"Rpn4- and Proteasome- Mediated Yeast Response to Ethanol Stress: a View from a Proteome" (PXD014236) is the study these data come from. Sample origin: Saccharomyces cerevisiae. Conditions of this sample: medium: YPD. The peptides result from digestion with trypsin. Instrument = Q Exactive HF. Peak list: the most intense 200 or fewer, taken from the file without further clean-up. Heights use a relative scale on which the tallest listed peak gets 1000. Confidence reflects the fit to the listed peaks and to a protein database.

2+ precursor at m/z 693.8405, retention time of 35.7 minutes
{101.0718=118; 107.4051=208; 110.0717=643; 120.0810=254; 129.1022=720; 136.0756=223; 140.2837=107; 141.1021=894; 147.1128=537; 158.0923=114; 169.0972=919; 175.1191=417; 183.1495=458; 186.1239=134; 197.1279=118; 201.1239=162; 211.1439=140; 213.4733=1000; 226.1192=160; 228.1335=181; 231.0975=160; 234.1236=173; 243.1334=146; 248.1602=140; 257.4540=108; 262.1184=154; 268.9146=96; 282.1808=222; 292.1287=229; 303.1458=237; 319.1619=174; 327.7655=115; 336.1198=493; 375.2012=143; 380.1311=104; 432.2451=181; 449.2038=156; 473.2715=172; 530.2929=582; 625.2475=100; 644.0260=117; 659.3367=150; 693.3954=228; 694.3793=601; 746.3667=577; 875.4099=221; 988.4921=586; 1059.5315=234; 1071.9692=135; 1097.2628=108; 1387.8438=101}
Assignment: ETPALESEGPQTK
Match probability: 0.99
Precursor error: -0.7 ppm
Explained intensity: 31%
Bonds covered: 10 of 12
From protein: Multisite-specific tRNA:(cytosine-C(5))-methyltransferase (NCL1, P38205)
Protein positions: 425-437
Protein's organism: Saccharomyces cerevisiae
Measured neutral mass: 1385.666 Da
Peptide ends: one end was not made by the enzyme
Residues the ladder does not order: E1-T2, P10-Q11
Explained peaks: 101.0718 imm. Q | 129.1022 y(1)-H2O | 147.1128 y(1) | 231.0975 b(2) | 248.1602 y(2) | 282.1808 int PAL | 473.2715 y(4) | 530.2929 y(5) | 659.3367 y(6) | 746.3667 y(7) | 875.4099 y(8) | 988.4921 y(9) | 1059.5315 y(10)